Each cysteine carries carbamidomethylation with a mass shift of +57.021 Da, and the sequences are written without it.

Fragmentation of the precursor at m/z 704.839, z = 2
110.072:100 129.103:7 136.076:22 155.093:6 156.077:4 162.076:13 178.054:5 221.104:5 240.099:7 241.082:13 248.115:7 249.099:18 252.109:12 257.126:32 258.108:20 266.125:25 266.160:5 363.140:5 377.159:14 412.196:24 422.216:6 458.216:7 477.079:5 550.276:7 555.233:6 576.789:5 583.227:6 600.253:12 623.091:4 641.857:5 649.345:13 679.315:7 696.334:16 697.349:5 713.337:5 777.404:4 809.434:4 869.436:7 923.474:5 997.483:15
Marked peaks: 412.196 (y3), 696.334 (y6), 809.434 (y7), 923.474 (y8), 600.253 (b5), 713.337 (b6), 869.436 (b8), 997.483 (b9), 257.126 (y2-H2O), 258.108 (y2-NH3), 679.315 (y6-NH3), 583.227 (b5-NH3), 252.109 (HN internal), 266.125 (QH internal), 422.216 (HNIG internal), 110.072 (immonium H), 136.076 (immonium Y)
Candidates:
#1 YGQHNIGVQHQQ, probability 90%
Modified residues: none
Bond coverage: 5 of 11
Peptide ends: one end was not made by the enzyme
Residues whose order the peaks leave open: Y1-H4, G7-V8, H10-Q12

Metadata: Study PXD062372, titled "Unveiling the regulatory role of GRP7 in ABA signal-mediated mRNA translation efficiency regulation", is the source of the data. In terms of species, the sample is from Arabidopsis thaliana. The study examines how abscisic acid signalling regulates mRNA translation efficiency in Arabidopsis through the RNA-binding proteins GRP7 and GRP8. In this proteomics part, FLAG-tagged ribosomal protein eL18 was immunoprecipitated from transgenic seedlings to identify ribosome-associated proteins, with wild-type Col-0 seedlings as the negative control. Sample conditions: material: seedlings, 3 days old; strain: Col-0; genotype: wild type (no FLAG tag); extract: anti-FLAG immunoprecipitate; method: in-gel digest, nanoLC-MS/MS Q Exactive. Proteolysis: trypsin. The technique used to fragment the peptides was HCD.